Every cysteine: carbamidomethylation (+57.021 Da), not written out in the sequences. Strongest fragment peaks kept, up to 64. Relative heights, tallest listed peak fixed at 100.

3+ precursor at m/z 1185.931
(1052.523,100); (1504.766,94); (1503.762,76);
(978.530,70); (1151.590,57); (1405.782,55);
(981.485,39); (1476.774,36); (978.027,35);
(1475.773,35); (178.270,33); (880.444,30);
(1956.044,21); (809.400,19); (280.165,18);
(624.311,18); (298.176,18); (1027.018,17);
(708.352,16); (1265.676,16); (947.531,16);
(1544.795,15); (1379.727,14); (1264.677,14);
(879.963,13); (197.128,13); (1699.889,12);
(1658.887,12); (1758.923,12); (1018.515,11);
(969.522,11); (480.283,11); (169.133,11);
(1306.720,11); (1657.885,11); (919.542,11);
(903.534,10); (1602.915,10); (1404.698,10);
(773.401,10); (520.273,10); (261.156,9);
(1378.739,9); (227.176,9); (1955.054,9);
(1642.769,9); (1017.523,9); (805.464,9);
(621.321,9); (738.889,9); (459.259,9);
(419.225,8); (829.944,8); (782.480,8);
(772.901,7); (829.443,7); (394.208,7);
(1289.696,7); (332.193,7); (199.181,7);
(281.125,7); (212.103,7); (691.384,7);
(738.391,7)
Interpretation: LLYS[+79.9663]PLIHTQSAVPVTIS[+79.9663]PNLVATATSTTSANK (95%)
Matched intensity: 83% | Observed mass: 3554.771 Da | Residues the ladder does not order: Y3-H8, T9-A12, P14-V15, T16-I17, P19-N20, T24-A25, N32-K33
Interpreted peaks:
(1052.523,100) [y11]; (1504.766,94) [b13 isotope]; (1503.762,76) [b13];
(978.530,70) [y20-98^2 isotope]; (1151.590,57) [y12]; (1405.782,55) [b13-98];
(981.485,39) [y10]; (1476.774,36) [y15 isotope]; (978.027,35) [y20-98^2];
(1475.773,35) [y15]; (178.270,33) [n/a]; (880.444,30) [n/a];
(1956.044,21) [y20-98 isotope]; (809.400,19) [y8]; (280.165,18) [int(PVT-18)];
(624.311,18) [n/a]; (298.176,18) [int(PVT)]; (1027.018,17) [y20^2];
(708.352,16) [y7]; (1265.676,16) [y13 isotope]; (947.531,16) [n/a];
(1544.795,15) [y16-98]; (1379.727,14) [n/a]; (1264.677,14) [y13];
(879.963,13) [y18-98^2]; (197.128,13) [int(VP)]; (1699.889,12) [b15];
(1658.887,12) [y17-98 isotope]; (1758.923,12) [y18-98]; (1018.515,11) [n/a];
(969.522,11) [n/a]; (480.283,11) [n/a]; (169.133,11) [int(VP-28)];
(1306.720,11) [b12-98]; (1657.885,11) [y17-98]; (919.542,11) [b8-98];
(903.534,10) [n/a]; (1602.915,10) [n/a]; (1404.698,10) [b12];
(773.401,10) [y16-98^2 isotope]; (520.273,10) [y5]; (261.156,9) [y2];
(1378.739,9) [n/a]; (227.176,9) [b2]; (1955.054,9) [y20-98];
(1642.769,9) [y16]; (1017.523,9) [b8]; (805.464,9) [n/a];
(621.321,9) [y6]; (738.889,9) [y15^2 isotope]; (459.259,9) [b4-98];
(419.225,8) [y4]; (829.944,8) [y17-98^2 isotope]; (782.480,8) [b7-98];
(772.901,7) [y16-98^2]; (829.443,7) [y17-98^2]; (394.208,7) [n/a];
(1289.696,7) [b24-98^2]; (332.193,7) [y3]; (199.181,7) [a2];
(281.125,7) [n/a]; (212.103,7) [int(PN)]; (691.384,7) [n/a];
(738.391,7) [y15^2]

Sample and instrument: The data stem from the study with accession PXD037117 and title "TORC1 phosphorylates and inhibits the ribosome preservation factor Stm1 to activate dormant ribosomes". Species in the dataset: Saccharomyces cerevisiae and Homo sapiens. Sample details: extract: phosphopeptides (Fe(III)-IMAC enrichment). Measured on Orbitrap Fusion Lumos.